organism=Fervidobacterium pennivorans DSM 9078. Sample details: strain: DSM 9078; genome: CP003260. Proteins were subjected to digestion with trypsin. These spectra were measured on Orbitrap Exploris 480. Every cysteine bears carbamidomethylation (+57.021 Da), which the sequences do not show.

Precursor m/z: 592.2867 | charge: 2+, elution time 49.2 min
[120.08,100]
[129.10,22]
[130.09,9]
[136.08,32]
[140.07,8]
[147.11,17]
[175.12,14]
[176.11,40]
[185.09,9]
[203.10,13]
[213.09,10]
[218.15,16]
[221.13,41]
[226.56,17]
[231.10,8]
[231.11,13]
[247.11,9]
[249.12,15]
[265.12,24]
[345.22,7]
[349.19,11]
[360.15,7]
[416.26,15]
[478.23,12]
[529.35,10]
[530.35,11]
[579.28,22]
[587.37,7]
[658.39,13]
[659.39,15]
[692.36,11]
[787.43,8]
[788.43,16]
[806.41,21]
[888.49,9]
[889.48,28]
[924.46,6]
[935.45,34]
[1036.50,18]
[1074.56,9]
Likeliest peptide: FTENLTEMAK
Conf.: 0.99
Formula: C51H82N12O18S
Precursor mass error: -0.2 ppm
Cleavages seen: 9 of 9
Protein: ATPase with chaperone activity, ATP-binding subunit (Ferpe_0227, H9UA35)
Observed mass: 1182.559 Da
Stretches of unproven order: none
Explained peaks: 120.08: F immonium | 129.10: y1-H2O | 130.09: y1-NH3 | 147.11: y1 | 203.10: internal TE-CO | 213.09: internal TE-H2O | 218.15: y2 | 221.13: a2 | 231.10: internal TE | 231.11: b2-H2O | 249.12: b2 | 349.19: y3 | 478.23: y4 | 579.28: y5 | 692.36: y6 | 806.41: y7 | 935.45: y8 | 1036.50: y9
Probably mixed in: EYTEEIAGIR, 2+, precursor 590.80. Ions: 175.12: y1 | 345.22: y3 | 416.26: y4 | 658.39: y6 | 787.43: y7